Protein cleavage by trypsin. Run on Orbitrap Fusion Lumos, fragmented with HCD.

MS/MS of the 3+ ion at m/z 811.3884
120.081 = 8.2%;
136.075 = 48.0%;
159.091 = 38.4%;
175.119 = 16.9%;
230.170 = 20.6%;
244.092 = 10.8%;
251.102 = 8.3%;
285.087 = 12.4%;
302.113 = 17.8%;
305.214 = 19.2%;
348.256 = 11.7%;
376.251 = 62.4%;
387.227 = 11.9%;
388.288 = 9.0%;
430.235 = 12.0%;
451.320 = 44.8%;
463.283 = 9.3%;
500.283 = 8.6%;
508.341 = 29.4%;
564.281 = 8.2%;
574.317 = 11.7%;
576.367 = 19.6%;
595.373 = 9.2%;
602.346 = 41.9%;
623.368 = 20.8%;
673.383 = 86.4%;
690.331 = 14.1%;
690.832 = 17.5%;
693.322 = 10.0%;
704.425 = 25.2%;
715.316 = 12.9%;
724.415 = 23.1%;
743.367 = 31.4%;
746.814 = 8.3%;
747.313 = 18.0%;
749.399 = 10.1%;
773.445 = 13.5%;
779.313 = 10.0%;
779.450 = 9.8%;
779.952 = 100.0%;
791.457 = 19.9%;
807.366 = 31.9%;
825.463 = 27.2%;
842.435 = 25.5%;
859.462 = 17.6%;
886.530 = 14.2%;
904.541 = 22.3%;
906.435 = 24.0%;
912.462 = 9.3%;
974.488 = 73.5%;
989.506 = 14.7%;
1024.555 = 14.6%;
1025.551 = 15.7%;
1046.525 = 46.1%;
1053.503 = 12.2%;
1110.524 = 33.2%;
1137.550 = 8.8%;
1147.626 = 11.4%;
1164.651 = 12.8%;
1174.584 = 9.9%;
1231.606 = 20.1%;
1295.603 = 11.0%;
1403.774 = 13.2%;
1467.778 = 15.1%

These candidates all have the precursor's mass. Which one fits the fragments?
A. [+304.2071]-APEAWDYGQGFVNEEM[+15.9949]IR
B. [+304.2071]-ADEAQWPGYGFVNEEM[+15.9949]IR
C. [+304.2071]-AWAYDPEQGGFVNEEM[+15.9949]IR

[+304.2071]-APEAWDYGQGFVNEEM[+15.9949]IR, choice A.

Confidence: confident
Labelled peaks: 120.081 is imm F, 136.075 is imm Y, 159.091 is imm W, 175.119 is y(1)+, 305.214 is intact tag, 348.256 is a(1)+, 376.251 is b(1)+, 500.283 is y(4)-CH4SO+, 564.281 is y(4)+, 602.346 is b(3)+, 673.383 is b(4)+, 693.322 is y(5)+, 743.367 is y(6)-CH4SO+, 807.366 is y(6)+, 842.435 is y(7)-CH4SO+, 859.462 is b(5)+, 906.435 is y(7)+, 974.488 is b(6)+, 989.506 is y(8)-CH4SO+, 1046.525 is y(9)-CH4SO+, 1053.503 is y(8)+, 1110.524 is y(9)+, 1137.550 is b(7)+, 1174.584 is y(10)-CH4SO+, 1231.606 is y(11)-CH4SO+, 1295.603 is y(11)+